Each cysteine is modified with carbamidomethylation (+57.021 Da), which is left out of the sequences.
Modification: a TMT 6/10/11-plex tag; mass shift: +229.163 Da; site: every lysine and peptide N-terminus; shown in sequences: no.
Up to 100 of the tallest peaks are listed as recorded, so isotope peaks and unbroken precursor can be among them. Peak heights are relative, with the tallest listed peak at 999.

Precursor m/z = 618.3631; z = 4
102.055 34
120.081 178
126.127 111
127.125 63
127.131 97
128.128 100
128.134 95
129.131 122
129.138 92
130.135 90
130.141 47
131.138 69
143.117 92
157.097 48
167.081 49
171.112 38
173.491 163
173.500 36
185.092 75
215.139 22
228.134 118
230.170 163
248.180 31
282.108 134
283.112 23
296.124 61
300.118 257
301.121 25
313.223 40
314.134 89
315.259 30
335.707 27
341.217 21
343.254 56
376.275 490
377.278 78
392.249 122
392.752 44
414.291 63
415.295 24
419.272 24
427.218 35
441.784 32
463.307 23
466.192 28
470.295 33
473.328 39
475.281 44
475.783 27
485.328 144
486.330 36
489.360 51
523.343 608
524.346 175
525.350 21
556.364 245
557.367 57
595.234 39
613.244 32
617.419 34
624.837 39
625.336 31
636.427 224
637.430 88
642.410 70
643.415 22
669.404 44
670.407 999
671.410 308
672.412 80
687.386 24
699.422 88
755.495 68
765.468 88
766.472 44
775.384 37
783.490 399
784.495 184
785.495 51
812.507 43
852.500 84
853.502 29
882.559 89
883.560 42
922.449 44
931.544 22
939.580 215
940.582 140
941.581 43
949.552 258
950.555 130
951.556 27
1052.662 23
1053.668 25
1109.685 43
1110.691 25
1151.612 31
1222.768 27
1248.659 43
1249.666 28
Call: IAAANLVGIGLPSDPSELFK
Match confidence: 0.99
Alternatives: n/a
Mods: only the fixed ones
Formula: C108[13C]8H190N24[15N]2O32
Theoretical neutral mass: 2469.4249 Da
Precursor mass error: -0.6 ppm
Matched intensity: 89%
Backbone bonds with an ion: 18 of 19
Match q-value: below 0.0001
Measured neutral mass: 2469.423 Da
Annotation: [(102.055, "Imm-E"), (120.081, "Imm-F"), (126.127, "tag reporter"), (127.125, "tag reporter"), (127.131, "tag reporter"), (128.128, "tag reporter"), (128.134, "tag reporter"), (129.131, "tag reporter"), (129.138, "tag reporter"), (130.135, "tag reporter"), (130.141, "tag reporter"), (131.138, "tag reporter"), (143.117, "internal GI-CO"), (157.097, "internal VG"), (167.081, "internal PS-H2O"), (171.112, "internal GI"), (185.092, "internal PS"), (228.134, "internal NL"), (230.170, "cleaved tag"), (282.108, "internal PSD-H2O"), (283.112, "internal PSD-H2O 13C"), (296.124, "internal PSE-H2O"), (300.118, "internal PSD"), (301.121, "internal PSD 13C"), (314.134, "internal PSE"), (315.259, "a1+"), (341.217, "internal GIGL"), (343.254, "b1+"), (376.275, "y1+"), (377.278, "y1+ 13C"), (414.291, "b2+"), (415.295, "b2+ 13C"), (427.218, "internal PSEL"), (475.281, "y6++"), (475.783, "y6++ 13C"), (485.328, "b3+"), (486.330, "b3+ 13C"), (523.343, "y2+"), (524.346, "y2+ 13C"), (525.350, "y2+ 13C2"), (556.364, "b4+"), (557.367, "b4+ 13C"), (613.244, "internal PSDPSE"), (624.837, "y9++"), (625.336, "y9++ 13C"), (636.427, "y3+"), (637.430, "y3+ 13C"), (642.410, "a5+"), (643.415, "a5+ 13C"), (670.407, "b5+"), (671.410, "b5+ 13C"), (672.412, "b5+ 13C2"), (755.495, "a6+"), (765.468, "y4+"), (766.472, "y4+ 13C"), (783.490, "b6+"), (784.495, "b6+ 13C"), (785.495, "b6+ 13C2"), (852.500, "y5+"), (853.502, "y5+ 13C"), (882.559, "b7+"), (883.560, "b7+ 13C"), (931.544, "y6-H2O+"), (939.580, "b8+"), (940.582, "b8+ 13C"), (941.581, "b8+ 13C2"), (949.552, "y6+"), (950.555, "y6+ 13C"), (951.556, "y6+ 13C2"), (1052.662, "b9+"), (1053.668, "b9+ 13C"), (1109.685, "b10+"), (1110.691, "b10+ 13C"), (1151.612, "y8+"), (1222.768, "b11+"), (1248.659, "y9+"), (1249.666, "y9+ 13C")]

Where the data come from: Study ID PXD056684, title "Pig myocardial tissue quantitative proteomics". Derived from Sus scrofa domesticus. Proteolysis: trypsin. Instrument: Orbitrap Fusion, HCD.